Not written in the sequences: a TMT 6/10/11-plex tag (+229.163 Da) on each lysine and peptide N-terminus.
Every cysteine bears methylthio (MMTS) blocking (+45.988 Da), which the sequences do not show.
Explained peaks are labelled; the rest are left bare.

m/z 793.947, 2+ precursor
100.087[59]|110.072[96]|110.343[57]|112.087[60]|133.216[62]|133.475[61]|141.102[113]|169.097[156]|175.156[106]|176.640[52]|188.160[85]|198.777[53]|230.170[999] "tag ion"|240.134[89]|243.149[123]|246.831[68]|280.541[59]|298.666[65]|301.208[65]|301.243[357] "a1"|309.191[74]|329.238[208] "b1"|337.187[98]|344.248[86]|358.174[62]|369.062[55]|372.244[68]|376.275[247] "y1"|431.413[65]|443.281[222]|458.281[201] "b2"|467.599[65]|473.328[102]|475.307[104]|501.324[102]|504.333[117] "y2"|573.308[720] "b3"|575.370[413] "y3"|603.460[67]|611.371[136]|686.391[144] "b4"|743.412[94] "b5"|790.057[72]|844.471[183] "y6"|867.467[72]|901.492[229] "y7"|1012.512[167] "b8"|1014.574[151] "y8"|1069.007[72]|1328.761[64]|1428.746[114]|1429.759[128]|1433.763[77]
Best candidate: VEDLGPGN[Deamidated]AQK 99%
Formula: C63[13C]8H117N15[15N]2O23; Calculated mass: 1585.8717 Da; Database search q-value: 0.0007; Source protein: Mitochondrial carrier homolog 2 (MTCH2, G1SQW0); Taxon: Oryctolagus cuniculus

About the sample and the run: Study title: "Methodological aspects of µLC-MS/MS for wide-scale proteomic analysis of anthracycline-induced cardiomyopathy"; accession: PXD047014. The specimen is from Oryctolagus cuniculus. Sample conditions: strain: New Zealand White; material: left ventricular myocardium; tmt channels: daunorubicin-treated and saline control, 3 animals each. Proteolytic enzyme: trypsin. Instrument = Q Exactive; fragmentation = HCD.